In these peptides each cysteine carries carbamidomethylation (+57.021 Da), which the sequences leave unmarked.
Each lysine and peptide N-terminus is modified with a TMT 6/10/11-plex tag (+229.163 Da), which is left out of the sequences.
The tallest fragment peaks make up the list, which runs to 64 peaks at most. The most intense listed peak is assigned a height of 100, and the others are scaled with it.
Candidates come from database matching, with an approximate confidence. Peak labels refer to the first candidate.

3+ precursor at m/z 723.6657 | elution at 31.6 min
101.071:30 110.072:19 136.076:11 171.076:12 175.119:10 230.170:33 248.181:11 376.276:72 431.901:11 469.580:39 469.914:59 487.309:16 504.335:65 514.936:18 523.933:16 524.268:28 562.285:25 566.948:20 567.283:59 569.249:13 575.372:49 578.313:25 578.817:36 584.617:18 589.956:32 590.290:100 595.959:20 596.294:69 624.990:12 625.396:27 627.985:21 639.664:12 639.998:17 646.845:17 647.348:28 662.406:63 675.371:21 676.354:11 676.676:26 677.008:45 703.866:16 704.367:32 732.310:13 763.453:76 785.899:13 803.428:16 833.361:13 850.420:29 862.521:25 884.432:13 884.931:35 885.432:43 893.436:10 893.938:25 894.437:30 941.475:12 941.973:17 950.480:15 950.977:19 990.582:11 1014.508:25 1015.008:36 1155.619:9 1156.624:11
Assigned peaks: 230.170 whole tag; 101.071 imm Q; 562.285 b3; 675.371 b4; 803.428 b5; 833.361 y6; 732.310 y5; 569.249 y4; 136.076 imm Y; 175.119 y1
Matches:
#1 MNSLQSEDTTTYYCAR | 90%
Modified residues: only the fixed ones; Explained intensity: 10%; Protein: Ig-like domain-containing protein (A0ABK0LCG6); Residues: 82-97; Species: Rattus norvegicus; Residues the ladder does not order: M1-S3, S6-T10, Y13-A15
Probable second peptide in the scan: RIPEEVSDHNYESIQVTSAQK, charge 4, m/z 722.89; its peaks: 376.276 y1; 504.335 y2; 575.372 y3; 662.406 y4; 763.453 y5; 862.521 y6; 990.582 y7; 1155.619 b8

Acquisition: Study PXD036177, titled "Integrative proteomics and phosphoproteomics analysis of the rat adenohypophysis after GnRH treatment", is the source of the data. Source species: Rattus norvegicus. Adenohypophysis lysed in 8 M urea, reduced, alkylated, trypsin digested, TMT labelled, high-pH reverse-phase fractionated, IMAC phosphopeptide enrichment; EASY-nLC 1200 nanoLC coupled to Q Exactive HF-X, DDA, MaxQuant. Sample conditions: material: adenohypophysis; multiplexed conditions: negative control and GnRH (gonadorelin) treated. Peptides were generated by digestion with trypsin. Precursor fragmentation: HCD.